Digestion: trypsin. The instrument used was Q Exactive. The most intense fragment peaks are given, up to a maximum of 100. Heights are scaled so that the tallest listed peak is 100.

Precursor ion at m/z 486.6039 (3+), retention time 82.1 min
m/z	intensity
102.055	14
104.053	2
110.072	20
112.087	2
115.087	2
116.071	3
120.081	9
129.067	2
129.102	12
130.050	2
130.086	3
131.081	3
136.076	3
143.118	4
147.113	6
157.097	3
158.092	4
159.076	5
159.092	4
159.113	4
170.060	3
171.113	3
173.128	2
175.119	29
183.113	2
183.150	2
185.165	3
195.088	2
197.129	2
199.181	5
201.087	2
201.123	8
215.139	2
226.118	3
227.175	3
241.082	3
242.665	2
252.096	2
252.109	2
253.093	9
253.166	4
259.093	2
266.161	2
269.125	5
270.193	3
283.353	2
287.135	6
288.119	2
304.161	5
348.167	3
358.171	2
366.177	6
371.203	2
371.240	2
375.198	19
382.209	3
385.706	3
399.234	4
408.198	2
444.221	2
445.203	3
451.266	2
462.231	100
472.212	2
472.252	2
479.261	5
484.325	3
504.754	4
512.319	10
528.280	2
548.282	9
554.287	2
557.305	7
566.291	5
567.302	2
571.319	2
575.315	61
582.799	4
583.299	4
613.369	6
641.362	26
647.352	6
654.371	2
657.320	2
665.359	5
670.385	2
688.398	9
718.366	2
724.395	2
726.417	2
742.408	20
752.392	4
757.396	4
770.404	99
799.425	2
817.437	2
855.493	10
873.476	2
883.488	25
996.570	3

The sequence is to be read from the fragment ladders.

Precursor m/z 486.6039, charge 3+, neutral mass 1456.790 Da.

In the y series, reading runs from the C-terminus and begins at water plus a proton (19.018):
y1 175.119: +156.101 = R
y2 304.161: +129.042 = E
y3 375.198: +71.037 = A
y4 462.231: +87.033 = S
y5 575.315: +113.084 = L/I
y6 688.398: +113.083 = L/I
y7 817.437: +129.039 = E
The gap from the last y ion to the whole peptide (MH+) is 640.36, which corresponds to residues left unassigned

b series, N-terminal residue first, counted from a proton (1.007):
b2 270.193: +269.186 = possibly L/I + R
b3 399.234: +129.041 = E
b4 512.319: +113.085 = L/I
b5 641.362: +129.043 = E
b6 770.404: +129.042 = E
b7 883.488: +113.084 = L/I
b8 996.570: +113.082 = L/I

So far the sequence reads <269.186>ELEELLSAER, with masses in place of the unread parts. Any L could be I.

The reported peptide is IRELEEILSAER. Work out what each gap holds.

269.186 = IR (calculated 269.185)
Whole peptide: calculated 1456.789 Da, measured 1456.790.

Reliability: very strong, 99%
Assignments: 102.06 Imm-E | 112.09 Imm-R-NH3 | 131.08 internal SA-CO | 158.09 y1-NH3 | 159.08 internal SA | 173.13 internal LS-CO | 175.12 y1 | 183.11 internal LS-H2O | 199.18 internal IL-CO | 201.09 internal AE | 201.12 internal LS | 227.18 internal IL | 241.08 internal EE-H2O | 253.17 b2-NH3 | 259.09 internal EE | 270.19 b2 | 287.14 y2-NH3 | 288.12 internal SAE | 304.16 y2 | 358.17 y3-NH3 | 371.24 a3 | 375.20 y3 | 382.21 b3-NH3 | 385.71 b6++ | 399.23 b3 | 444.22 y4-H2O | 445.20 y4-NH3 | 462.23 y4 | 484.33 a4 | 512.32 b4 | 528.28 internal RELE | 557.31 y5-H2O | 575.32 y5 | 613.37 a5 | 641.36 b5 | 670.39 y6-H2O | 688.40 y6 | 742.41 a6 | 752.39 b6-H2O | 770.40 b6 | 799.43 y7-H2O | 817.44 y7 | 855.49 a7 | 883.49 b7 | 996.57 b8